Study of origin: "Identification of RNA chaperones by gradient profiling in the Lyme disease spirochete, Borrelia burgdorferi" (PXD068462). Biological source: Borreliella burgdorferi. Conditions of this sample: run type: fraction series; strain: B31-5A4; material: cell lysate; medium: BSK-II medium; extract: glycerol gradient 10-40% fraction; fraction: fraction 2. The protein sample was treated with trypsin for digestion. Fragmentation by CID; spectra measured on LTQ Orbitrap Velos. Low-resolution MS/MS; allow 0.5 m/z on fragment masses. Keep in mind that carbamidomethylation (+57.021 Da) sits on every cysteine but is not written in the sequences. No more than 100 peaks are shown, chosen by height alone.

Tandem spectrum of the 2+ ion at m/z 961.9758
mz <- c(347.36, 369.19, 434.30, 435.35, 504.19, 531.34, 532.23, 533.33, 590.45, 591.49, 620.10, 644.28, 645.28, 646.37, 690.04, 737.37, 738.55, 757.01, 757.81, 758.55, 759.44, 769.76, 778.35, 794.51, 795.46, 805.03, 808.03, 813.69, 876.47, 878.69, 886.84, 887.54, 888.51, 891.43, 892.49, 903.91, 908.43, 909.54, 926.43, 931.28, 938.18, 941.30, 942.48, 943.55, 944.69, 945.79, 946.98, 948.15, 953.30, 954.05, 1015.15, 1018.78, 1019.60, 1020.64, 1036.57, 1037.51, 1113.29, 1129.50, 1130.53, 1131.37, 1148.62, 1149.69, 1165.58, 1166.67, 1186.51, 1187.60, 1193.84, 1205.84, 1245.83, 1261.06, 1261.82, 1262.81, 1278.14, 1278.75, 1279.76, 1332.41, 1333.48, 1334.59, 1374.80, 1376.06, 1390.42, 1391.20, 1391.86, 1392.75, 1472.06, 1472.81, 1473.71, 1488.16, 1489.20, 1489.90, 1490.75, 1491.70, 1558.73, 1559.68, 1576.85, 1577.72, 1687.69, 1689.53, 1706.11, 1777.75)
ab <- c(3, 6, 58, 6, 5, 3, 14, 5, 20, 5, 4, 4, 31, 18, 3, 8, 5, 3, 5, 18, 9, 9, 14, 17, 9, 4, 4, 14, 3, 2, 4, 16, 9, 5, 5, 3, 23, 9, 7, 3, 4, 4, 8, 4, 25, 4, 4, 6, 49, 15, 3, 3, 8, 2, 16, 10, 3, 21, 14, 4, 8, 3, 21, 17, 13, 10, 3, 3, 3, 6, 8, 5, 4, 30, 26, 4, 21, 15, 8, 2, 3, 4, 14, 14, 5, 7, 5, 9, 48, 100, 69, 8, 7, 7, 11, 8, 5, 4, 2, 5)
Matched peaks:
347.36	y3
434.30	y4
590.45	y6
737.37	y7
794.51	y8
908.43	y9
1036.57	y10
1165.58	y11
1278.75	y12
1391.86	y13
778.35	y14(2+)
813.69	y15(2+)
369.19	b4
532.23	b5
645.28	b6
758.55	b7
887.54	b8
1129.50	b10
1186.51	b11
1333.48	b12
1489.90	b14
1576.85	b15
891.43	y9-NH3
1019.60	y10-NH3
1148.62	y11-NH3
1261.82	y12-NH3
1374.80	y13-NH3
1472.81	b14-NH3
1558.73	b15-H2O
504.19	a5
953.30	precursor-H2O(2+)
435.35	y4 iso1
591.49	y6 iso1
738.55	y7 iso1
759.44	b7 iso1
795.46	y8 iso1
888.51	b8 iso1
909.54	y9 iso1
1020.64	y10-NH3 iso1
1037.51	y10 iso1
1130.53	b10 iso1
1149.69	y11-NH3 iso1
1166.67	y11 iso1
1187.60	b11 iso1
1262.81	y12-NH3 iso1
1279.76	y12 iso1
1334.59	b12 iso1
1392.75	y13 iso1
1473.71	b14-NH3 iso1
1490.75	b14 iso1
1577.72	b15 iso1
Peptide call: (pyro)-QSVAYILEQNGFGVSEAK
Posterior probability: 0.99
Molecular formula: C86H131N21O29; Theoretical neutral mass: 1921.9422 Da; Mass error: -2.7 ppm; Taxon: Borreliella burgdorferi; Neutral mass: 1921.937 Da; Order not shown by the fragments: Q1-V3, G13-V14, E16-K18